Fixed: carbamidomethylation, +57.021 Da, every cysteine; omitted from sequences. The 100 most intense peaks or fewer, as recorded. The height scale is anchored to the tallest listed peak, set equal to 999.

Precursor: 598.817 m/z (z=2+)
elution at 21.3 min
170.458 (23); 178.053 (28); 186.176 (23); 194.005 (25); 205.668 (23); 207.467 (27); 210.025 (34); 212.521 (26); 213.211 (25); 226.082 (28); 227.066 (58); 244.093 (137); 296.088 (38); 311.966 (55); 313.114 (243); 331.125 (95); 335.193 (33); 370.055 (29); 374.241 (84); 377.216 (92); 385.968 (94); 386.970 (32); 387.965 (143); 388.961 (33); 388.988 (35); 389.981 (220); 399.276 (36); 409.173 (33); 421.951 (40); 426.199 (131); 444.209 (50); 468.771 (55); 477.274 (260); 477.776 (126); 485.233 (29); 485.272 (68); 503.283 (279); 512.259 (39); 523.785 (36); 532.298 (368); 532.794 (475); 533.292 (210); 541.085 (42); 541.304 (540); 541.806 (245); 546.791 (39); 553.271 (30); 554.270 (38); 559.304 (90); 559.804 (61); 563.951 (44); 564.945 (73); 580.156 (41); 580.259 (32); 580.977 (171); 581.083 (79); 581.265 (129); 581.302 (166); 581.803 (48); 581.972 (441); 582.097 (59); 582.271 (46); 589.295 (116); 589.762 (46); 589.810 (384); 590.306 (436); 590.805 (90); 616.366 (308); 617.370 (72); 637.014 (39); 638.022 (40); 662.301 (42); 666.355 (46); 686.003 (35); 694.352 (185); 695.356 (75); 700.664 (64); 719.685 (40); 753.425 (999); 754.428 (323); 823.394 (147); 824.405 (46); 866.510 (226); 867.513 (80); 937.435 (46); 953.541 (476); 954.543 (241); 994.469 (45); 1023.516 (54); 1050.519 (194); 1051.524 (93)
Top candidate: DQSIHIENLK (99%)
Formula: C51H85N15O18
Calculated mass: 1195.6197 Da
Matched intensity: 71%
Cleavages seen: 9 of 9
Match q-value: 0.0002
Matched peaks:
b2-H2O 226.082
b2-NH3 227.066
b2 244.093
b3-H2O 313.114
b3 331.125
y3 374.241
y6(2+) 377.216
b4-H2O 426.199
b4 444.209
y8(2+) 477.274
y8(2+)+i 477.776
y4-H2O 485.272
y4 503.283
y9-H2O(2+) 532.298
y9-NH3(2+) 532.794
y9-NH3(2+)+i 533.292
y9(2+) 541.304
y9(2+)+i 541.806
a5 553.271
b5 581.265
precursor-H2O(2+) 589.810
precursor-NH3(2+) 590.306
precursor-NH3(2+)+i 590.805
y5 616.366
y5+i 617.370
a6 666.355
b6 694.352
b6+i 695.356
y6 753.425
y6+i 754.428
b7 823.394
y7 866.510
y7+i 867.513
b8 937.435
y8 953.541
y8+i 954.543
b9 1050.519
b9+i 1051.524

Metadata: Source species: Staphylococcus aureus. Protease: trypsin. Instrument: LTQ Orbitrap; fragmentation: CID.